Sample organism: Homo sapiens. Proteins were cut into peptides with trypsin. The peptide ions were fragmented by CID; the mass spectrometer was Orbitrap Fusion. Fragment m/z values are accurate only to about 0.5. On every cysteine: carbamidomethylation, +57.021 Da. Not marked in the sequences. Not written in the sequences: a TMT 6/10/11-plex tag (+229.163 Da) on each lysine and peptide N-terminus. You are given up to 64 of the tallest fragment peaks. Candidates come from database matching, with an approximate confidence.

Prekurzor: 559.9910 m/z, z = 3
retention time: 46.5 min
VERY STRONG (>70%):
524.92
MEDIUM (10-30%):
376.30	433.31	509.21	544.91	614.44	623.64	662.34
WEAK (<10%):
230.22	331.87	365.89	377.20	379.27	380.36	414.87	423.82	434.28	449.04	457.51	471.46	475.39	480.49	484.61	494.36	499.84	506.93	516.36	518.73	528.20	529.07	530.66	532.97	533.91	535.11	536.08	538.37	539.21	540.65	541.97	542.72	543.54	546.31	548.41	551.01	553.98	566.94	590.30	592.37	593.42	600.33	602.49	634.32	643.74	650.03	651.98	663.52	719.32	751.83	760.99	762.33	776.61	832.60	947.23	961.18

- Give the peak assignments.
  376.30 is y1; 475.39 is y2; 590.30 is y3; 719.32 is y4; 509.21 is y7++; 524.92 is b3; 662.34 is b4; 423.82 is b6++; 544.91 is b8++; 602.49 is b9++; 651.98 is b10++; 471.46 is b7-H2O++; 553.98 is p-H2O+++; 377.20 is y1 13C; 663.52 is b4 13C

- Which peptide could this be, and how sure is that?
  TPPHPSIEDVK (confidence 99%)

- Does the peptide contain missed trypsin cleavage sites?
  Zero missed sites.